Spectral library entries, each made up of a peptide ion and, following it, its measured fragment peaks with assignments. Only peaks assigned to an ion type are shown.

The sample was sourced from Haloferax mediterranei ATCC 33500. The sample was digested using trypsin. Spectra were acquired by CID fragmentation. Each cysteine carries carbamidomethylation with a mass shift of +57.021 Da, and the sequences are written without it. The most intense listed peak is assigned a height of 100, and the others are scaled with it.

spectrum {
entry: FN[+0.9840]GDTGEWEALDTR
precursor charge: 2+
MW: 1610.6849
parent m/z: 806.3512
mass|relative abundance|Ion
74.059|12.6|T immonium
86.095|9.7|L/I immonium
120.080|59.9|F immonium
175.118|12.7|y1
263.102|10.3|b2
276.164|100.0|y2
288.078|14.5|int. N[+0.9840]GD
320.116|20.0|b3
391.189|40.9|y3
435.143|9.9|b4
504.277|27.5|y4
518.185|23.0|b5-H2O
575.313|79.8|y5
593.208|18.8|b6
675.290|18.9|y12²⁺
704.350|45.4|y6
722.258|31.6|b7
732.818|15.2|y13²⁺
797.347|40.6|prec-H2O²⁺
890.439|53.1|y7
1001.448|9.7|y8-H2O
1019.462|18.4|y8
1020.364|9.4|b9-NH3
1076.493|47.6|y9
1177.531|22.2|y10
1203.465|10.5|b11-H2O
1221.485|7.7|b11
1292.563|15.9|y11
1336.504|21.4|b12
1349.573|11.6|y12
}
Match confidence: near certain, 98%

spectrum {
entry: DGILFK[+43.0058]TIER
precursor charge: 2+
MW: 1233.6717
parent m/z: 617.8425
mass|relative abundance|Ion
86.095|100.0|L/I immonium
88.038|11.4|a1
173.055|20.1|b2
175.118|27.3|y1
258.142|16.2|a3
286.138|58.3|b3
304.161|35.1|y2
399.224|39.1|b4
417.242|9.0|y3
466.763|8.7|y7-NH3²⁺
475.274|60.7|y7²⁺
518.295|18.6|y4
546.292|7.2|b5
609.324|12.6|prec-NH3²⁺
672.369|10.2|y5-NH3
689.392|51.0|y5
700.375|14.4|b6-NH3
819.445|16.5|y6-NH3
836.459|38.8|y6
914.488|11.9|b8-NH3
932.514|16.3|y7-NH3
949.556|24.2|y7
}
Match confidence: very likely, 90%